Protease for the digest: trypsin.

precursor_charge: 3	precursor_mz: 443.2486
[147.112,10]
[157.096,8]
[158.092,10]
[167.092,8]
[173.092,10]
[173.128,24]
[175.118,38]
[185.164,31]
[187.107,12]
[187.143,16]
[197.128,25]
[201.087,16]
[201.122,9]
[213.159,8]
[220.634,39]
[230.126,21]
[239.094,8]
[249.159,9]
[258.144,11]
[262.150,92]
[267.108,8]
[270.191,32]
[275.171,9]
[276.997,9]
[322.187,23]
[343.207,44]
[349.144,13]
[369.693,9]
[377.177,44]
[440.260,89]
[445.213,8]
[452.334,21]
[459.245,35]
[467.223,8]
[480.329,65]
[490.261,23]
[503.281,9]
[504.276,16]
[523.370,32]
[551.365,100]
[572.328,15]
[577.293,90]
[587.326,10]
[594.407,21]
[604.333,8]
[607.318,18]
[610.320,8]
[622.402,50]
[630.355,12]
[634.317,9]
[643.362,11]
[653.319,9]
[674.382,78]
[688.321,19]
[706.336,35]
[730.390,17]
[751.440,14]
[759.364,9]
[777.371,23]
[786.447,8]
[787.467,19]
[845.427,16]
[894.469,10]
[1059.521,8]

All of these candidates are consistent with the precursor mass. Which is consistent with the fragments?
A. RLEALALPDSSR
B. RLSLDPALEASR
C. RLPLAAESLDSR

C, which is RLPLAAESLDSR. The counts of b and y ions that match are 3 for A, 3 for B and 12 for C.

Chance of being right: 0.99
Peak assignments: 175.12 (y1); 262.15 (y2); 377.18 (y3); 490.26 (y4); 577.29 (y5); 706.34 (y6); 777.37 (y7); 270.19 (b2); 480.33 (b4); 551.37 (b5); 622.40 (b6); 751.44 (b7); 158.09 (y1-NH3); 688.32 (y6-H2O); 759.36 (y7-H2O); 452.33 (a4); 523.37 (a5); 594.41 (a6); 173.09 (internal AE-CO); 173.13 (internal SL-CO); 201.09 (internal AE); 201.12 (internal SL)